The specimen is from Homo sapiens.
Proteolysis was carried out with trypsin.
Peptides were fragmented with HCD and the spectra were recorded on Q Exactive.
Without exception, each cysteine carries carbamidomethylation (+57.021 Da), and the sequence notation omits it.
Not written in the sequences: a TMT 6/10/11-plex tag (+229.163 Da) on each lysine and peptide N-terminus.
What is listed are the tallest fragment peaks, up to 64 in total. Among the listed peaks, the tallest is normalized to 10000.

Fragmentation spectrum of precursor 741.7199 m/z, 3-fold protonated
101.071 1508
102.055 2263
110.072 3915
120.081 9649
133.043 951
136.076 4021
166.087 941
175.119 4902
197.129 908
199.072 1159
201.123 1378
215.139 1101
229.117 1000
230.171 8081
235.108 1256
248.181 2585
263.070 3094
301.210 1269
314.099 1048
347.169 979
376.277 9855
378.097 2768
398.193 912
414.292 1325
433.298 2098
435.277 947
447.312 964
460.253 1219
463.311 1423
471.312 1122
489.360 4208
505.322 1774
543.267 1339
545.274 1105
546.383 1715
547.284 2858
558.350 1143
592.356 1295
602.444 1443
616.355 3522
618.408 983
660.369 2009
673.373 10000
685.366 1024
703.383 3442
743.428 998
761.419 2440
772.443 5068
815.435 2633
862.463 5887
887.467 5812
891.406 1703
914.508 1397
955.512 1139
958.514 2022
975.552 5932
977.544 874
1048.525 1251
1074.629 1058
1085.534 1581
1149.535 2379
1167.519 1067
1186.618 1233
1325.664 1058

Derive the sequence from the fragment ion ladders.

For precursor m/z 741.7199 and charge 3+: neutral mass 2222.138 Da.

From the C-terminus, the y series, with water plus one proton (19.018) as its origin:
y1 175.119: +156.101 = R
y3 347.169: +172.050 = a gap that fits D + G (order open)
y4 460.253: +113.084 = L/I
y5 547.284: +87.031 = S
y6 660.369: +113.085 = L/I
y7 761.419: +101.050 = T
y8 862.463: +101.044 = T
y9 975.552: +113.089 = L/I
y10 1074.629: +99.077 = V
Delta mass, final y ion to intact peptide (MH+): 1148.52 = an open gap

Series: b; read from: N-terminus; start: a proton (1.007):
b1 301.210: +300.203 = A with the terminal +229.16
b2 414.292: +113.082 = L/I
b3 471.312: +57.020 = G
b4 558.350: +87.038 = S
b5 673.373: +115.023 = D
b6 772.443: +99.070 = V
b7 887.467: +115.024 = D
b9 1149.535: +262.068 = a gap that fits D + M(+15.99), or M + M (order open)

Together the steps give ALGSDVD<gap 262.068>VLTTLSL<gap 172.050>R, with each open stretch written as its mass. L stands for leucine or isoleucine, which have the same mass.

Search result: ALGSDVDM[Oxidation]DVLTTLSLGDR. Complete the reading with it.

The gap of 262.068 is M[Oxidation]D, calculated 262.062.
The gap of 172.050 is GD, calculated 172.048.
Calculated mass 2222.130 Da; observed 2222.138 Da.

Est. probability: 99%
Interpreted peaks: y1 at 175.119, whole tag at 230.171, b1 at 301.210, y3 at 347.169, internal-DM[Oxidation]D at 378.097, b2 at 414.292, y4 at 460.253, b3 at 471.312, y5 at 547.284, b4 at 558.350, y6 at 660.369, b5 at 673.373, y7 at 761.419, b6 at 772.443, y8 at 862.463, b7 at 887.467, y9-NH3 at 958.514, y9 at 975.552, y10 at 1074.629, b9-CH4SO at 1085.534, b9 at 1149.535